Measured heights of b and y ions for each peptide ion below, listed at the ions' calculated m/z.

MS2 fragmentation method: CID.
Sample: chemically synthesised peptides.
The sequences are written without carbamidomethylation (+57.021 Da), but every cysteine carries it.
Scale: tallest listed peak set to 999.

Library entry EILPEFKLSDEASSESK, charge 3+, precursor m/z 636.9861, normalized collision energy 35
x=234.14 height=11 assignment=y2
x=243.13 height=36 assignment=b2
x=269.13 height=3 assignment=y5++
x=356.22 height=51 assignment=b3
x=363.19 height=11 assignment=y3
x=369.17 height=5 assignment=y7++
x=426.68 height=16 assignment=y8++
x=429.24 height=29 assignment=b7++
x=450.22 height=43 assignment=y4
x=453.27 height=3 assignment=b4
x=470.20 height=26 assignment=y9++
x=485.78 height=4 assignment=b8++
x=526.74 height=11 assignment=y10++
x=529.30 height=5 assignment=b9++
x=537.25 height=125 assignment=y5
x=582.31 height=5 assignment=b5
x=586.81 height=15 assignment=b10++
x=590.79 height=133 assignment=y11++
x=608.29 height=111 assignment=y6
x=651.33 height=6 assignment=b11++
x=664.32 height=64 assignment=y12++
x=686.85 height=16 assignment=b12++
x=728.84 height=49 assignment=y13++
x=729.38 height=14 assignment=b6
x=730.37 height=4 assignment=b13++
x=737.33 height=37 assignment=y7
x=773.89 height=1 assignment=b14++
x=777.37 height=999 assignment=y14++
x=833.91 height=177 assignment=y15++
x=838.41 height=6 assignment=b15++
x=852.36 height=28 assignment=y8
x=857.48 height=2 assignment=b7
x=881.92 height=8 assignment=b16++
x=890.45 height=18 assignment=y16++
x=939.39 height=19 assignment=y9
x=970.56 height=1 assignment=b8
x=1052.47 height=4 assignment=y10
x=1057.59 height=2 assignment=b9
x=1180.57 height=2 assignment=y11

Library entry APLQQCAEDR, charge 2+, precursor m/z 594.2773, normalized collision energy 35
x=169.10 height=10 assignment=b2
x=175.12 height=42 assignment=y1
x=282.18 height=51 assignment=b3
x=290.15 height=177 assignment=y2
x=325.63 height=4 assignment=y5++
x=389.66 height=10 assignment=y6++
x=410.24 height=126 assignment=b4
x=419.19 height=83 assignment=y3
x=453.69 height=28 assignment=y7++
x=490.23 height=132 assignment=y4
x=510.23 height=207 assignment=y8++
x=538.30 height=99 assignment=b5
x=558.76 height=999 assignment=y9++
x=650.26 height=341 assignment=y5
x=698.33 height=40 assignment=b6
x=769.37 height=33 assignment=b7
x=778.31 height=572 assignment=y6
x=898.41 height=138 assignment=b8
x=906.37 height=384 assignment=y7
x=1013.44 height=99 assignment=b9
x=1019.46 height=229 assignment=y8
x=1116.51 height=5 assignment=y9

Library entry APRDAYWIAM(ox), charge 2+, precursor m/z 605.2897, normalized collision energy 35
x=237.09 height=451 assignment=y2
x=256.13 height=2 assignment=b5++
x=325.20 height=18 assignment=b3
x=350.17 height=235 assignment=y3
x=430.71 height=40 assignment=b7++
x=440.23 height=84 assignment=b4
x=487.25 height=127 assignment=b8++
x=511.26 height=71 assignment=b5
x=521.24 height=35 assignment=y8++
x=522.77 height=215 assignment=b9++
x=536.25 height=173 assignment=y4
x=569.77 height=36 assignment=y9++
x=674.33 height=252 assignment=b6
x=699.32 height=40 assignment=y5
x=770.35 height=15 assignment=y6
x=860.40 height=420 assignment=b7
x=885.38 height=7 assignment=y7
x=973.49 height=999 assignment=b8
x=1041.48 height=8 assignment=y8
x=1044.53 height=679 assignment=b9

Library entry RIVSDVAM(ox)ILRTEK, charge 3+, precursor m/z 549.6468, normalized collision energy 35
x=185.13 height=16 assignment=b3++
x=189.11 height=8 assignment=y3++
x=267.16 height=11 assignment=y4++
x=270.19 height=17 assignment=b2
x=276.16 height=27 assignment=y2
x=286.16 height=7 assignment=b5++
x=323.70 height=43 assignment=y5++
x=335.70 height=33 assignment=b6++
x=369.26 height=40 assignment=b3
x=371.22 height=112 assignment=b7++
x=377.20 height=52 assignment=y3
x=380.24 height=74 assignment=y6++
x=444.73 height=102 assignment=b8++
x=453.76 height=173 assignment=y7++
x=456.29 height=40 assignment=b4
x=489.28 height=177 assignment=y8++
x=501.28 height=71 assignment=b9++
x=533.30 height=176 assignment=y4
x=538.81 height=333 assignment=y9++
x=571.32 height=767 assignment=b5
x=596.32 height=14 assignment=y10++
x=635.87 height=172 assignment=b11++
x=639.84 height=61 assignment=y11++
x=646.39 height=382 assignment=y5
x=670.39 height=442 assignment=b6
x=686.39 height=126 assignment=b12++
x=689.37 height=80 assignment=y12++
x=741.43 height=524 assignment=b7
x=745.92 height=98 assignment=y13++
x=750.91 height=999 assignment=b13++
x=759.47 height=431 assignment=y6
x=888.46 height=172 assignment=b8
x=906.51 height=105 assignment=y7
x=977.54 height=28 assignment=y8
x=1001.54 height=30 assignment=b9
x=1076.61 height=1 assignment=y9
x=1114.63 height=4 assignment=b10
x=1191.64 height=1 assignment=y10
x=1377.74 height=1 assignment=y12

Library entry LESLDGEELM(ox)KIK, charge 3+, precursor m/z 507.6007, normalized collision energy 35
x=147.11 height=2 assignment=y1
x=194.65 height=1 assignment=y3++
x=243.13 height=89 assignment=b2
x=260.20 height=1 assignment=y2
x=268.17 height=1 assignment=y4++
x=324.71 height=3 assignment=y5++
x=330.17 height=6 assignment=b3
x=388.29 height=3 assignment=y3
x=389.23 height=9 assignment=y6++
x=443.25 height=2 assignment=b4
x=453.75 height=1 assignment=y7++
x=482.26 height=29 assignment=y8++
x=535.33 height=3 assignment=y4
x=539.78 height=28 assignment=y9++
x=558.28 height=7 assignment=b5
x=596.32 height=31 assignment=y10++
x=615.30 height=1 assignment=b6
x=631.30 height=31 assignment=b11++
x=639.83 height=999 assignment=y11++
x=648.41 height=3 assignment=y5
x=687.84 height=5 assignment=b12++
x=704.36 height=174 assignment=y12++
x=744.34 height=2 assignment=b7
x=777.45 height=2 assignment=y6
x=873.38 height=2 assignment=b8
x=906.50 height=1 assignment=y7
x=963.52 height=1 assignment=y8
x=986.47 height=1 assignment=b9
x=1078.54 height=1 assignment=y9
x=1133.50 height=1 assignment=b10
x=1261.60 height=1 assignment=b11

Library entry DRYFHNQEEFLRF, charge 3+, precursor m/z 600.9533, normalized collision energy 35
x=218.10 height=2 assignment=b3++
x=218.14 height=2 assignment=y3++
x=272.14 height=57 assignment=b2
x=291.67 height=12 assignment=y4++
x=322.19 height=209 assignment=y2
x=356.19 height=9 assignment=y5++
x=360.17 height=421 assignment=b5++
x=417.19 height=730 assignment=b6++
x=420.72 height=5 assignment=y6++
x=435.20 height=278 assignment=b3
x=435.27 height=278 assignment=y3
x=481.22 height=564 assignment=b7++
x=541.77 height=101 assignment=y8++
x=545.74 height=579 assignment=b8++
x=582.27 height=999 assignment=b4
x=582.34 height=999 assignment=y4
x=610.26 height=240 assignment=b9++
x=610.30 height=240 assignment=y9++
x=683.79 height=272 assignment=b10++
x=683.83 height=272 assignment=y10++
x=711.38 height=901 assignment=y5
x=719.33 height=921 assignment=b5
x=740.34 height=106 assignment=b11++
x=765.36 height=94 assignment=y11++
x=818.39 height=41 assignment=b12++
x=833.37 height=167 assignment=b6
x=840.43 height=914 assignment=y6
x=843.41 height=15 assignment=y12++
x=961.43 height=16 assignment=b7
x=968.48 height=330 assignment=y7
x=1082.53 height=198 assignment=y8
x=1090.47 height=5 assignment=b8
x=1219.51 height=5 assignment=b9
x=1219.59 height=5 assignment=y9
x=1366.58 height=1 assignment=b10
x=1366.65 height=1 assignment=y10

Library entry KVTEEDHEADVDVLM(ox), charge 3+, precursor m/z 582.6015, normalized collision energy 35
x=166.05 height=21 assignment=y1
x=228.17 height=1 assignment=b2
x=279.14 height=53 assignment=y2
x=294.16 height=3 assignment=b5++
x=329.22 height=2 assignment=b3
x=378.21 height=8 assignment=y3
x=420.20 height=2 assignment=b7++
x=458.26 height=3 assignment=b4
x=484.72 height=3 assignment=b8++
x=493.23 height=7 assignment=y4
x=520.24 height=6 assignment=b9++
x=577.75 height=1 assignment=b10++
x=587.30 height=1 assignment=b5
x=592.30 height=2 assignment=y5
x=627.29 height=15 assignment=b11++
x=644.77 height=2 assignment=y11++
x=684.80 height=56 assignment=b12++
x=702.33 height=1 assignment=b6
x=707.33 height=3 assignment=y6
x=709.29 height=12 assignment=y12++
x=734.33 height=333 assignment=b13++
x=759.82 height=3 assignment=y13++
x=778.37 height=10 assignment=y7
x=790.88 height=999 assignment=b14++
x=809.35 height=17 assignment=y14++
x=839.39 height=3 assignment=b7
x=907.41 height=2 assignment=y8
x=968.43 height=1 assignment=b8
x=1039.47 height=1 assignment=b9
x=1044.47 height=1 assignment=y9
x=1154.50 height=1 assignment=b10
x=1159.49 height=1 assignment=y10
x=1253.56 height=1 assignment=b11
x=1368.59 height=1 assignment=b12
x=1518.63 height=1 assignment=y13